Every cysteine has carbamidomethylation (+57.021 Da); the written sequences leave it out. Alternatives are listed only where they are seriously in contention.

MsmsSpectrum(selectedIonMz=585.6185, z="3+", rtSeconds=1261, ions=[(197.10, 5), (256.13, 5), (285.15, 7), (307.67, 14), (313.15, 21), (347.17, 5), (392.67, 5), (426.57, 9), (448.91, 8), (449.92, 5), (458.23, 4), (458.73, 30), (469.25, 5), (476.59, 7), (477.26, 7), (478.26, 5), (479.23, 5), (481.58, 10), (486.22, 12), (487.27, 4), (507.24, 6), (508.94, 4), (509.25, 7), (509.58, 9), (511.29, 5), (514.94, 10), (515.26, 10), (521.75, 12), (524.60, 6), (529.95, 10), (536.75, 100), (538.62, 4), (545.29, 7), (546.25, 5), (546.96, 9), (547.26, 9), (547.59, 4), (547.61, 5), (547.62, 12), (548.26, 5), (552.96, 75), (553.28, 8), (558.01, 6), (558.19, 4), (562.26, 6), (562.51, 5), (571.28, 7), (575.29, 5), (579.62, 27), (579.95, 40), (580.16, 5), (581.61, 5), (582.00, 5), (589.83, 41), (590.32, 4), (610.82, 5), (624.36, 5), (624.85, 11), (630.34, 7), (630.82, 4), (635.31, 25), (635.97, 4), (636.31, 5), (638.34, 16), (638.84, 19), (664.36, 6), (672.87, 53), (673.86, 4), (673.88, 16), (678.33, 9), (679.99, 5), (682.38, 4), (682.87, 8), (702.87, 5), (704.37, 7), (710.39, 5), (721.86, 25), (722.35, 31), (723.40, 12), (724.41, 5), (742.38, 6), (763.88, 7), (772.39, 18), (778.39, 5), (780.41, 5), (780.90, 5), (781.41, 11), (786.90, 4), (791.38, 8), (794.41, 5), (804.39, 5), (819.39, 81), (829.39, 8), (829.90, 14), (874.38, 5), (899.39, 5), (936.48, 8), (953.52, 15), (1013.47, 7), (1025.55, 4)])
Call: PNTPS(ph)PKPLEGRPER
Match probability: 99%
Formula: C72H120N23O26P | Intensity explained: 39% | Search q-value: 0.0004 | Source protein: Chromodomain-helicase-DNA-binding protein 4 (CHD4, Q14839) | Position in protein: 527-541 | Taxon: Homo sapiens | Cleavage: one end was not made by the enzyme | Order taken from the database: P4-S5, P6-K7, L9-E10, G11-R15
Peak identities: 285.15 a3, 307.67 y5^2+, 313.15 b3, 392.67 b7-18^2+, 477.26 y8^2+, 479.23 b5-98, 481.58 y12^3+, 515.26 y13^3+, 552.96 precursor-98^3+, 562.26 b10-18^2+, 571.28 b10^2+, 579.62 precursor-18^3+, 579.95 precursor-17^3+, 589.83 y10^2+, 624.36 y11-98^2+, 672.87 y12-98^2+, 704.37 b7-98, 721.86 y12^2+, 723.40 y13-98^2+, 763.88 y13-17^2+, 772.39 y13^2+, 780.41 y14-98^2+, 829.39 y14^2+, 829.90 y14^2+ M+1, 899.39 b8, 936.48 y8-17, 953.52 y8

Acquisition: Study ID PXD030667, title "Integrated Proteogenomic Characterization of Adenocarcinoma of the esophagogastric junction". organism=Homo sapiens. Proteolysis was carried out with trypsin. Acquisition instrument: autoflex.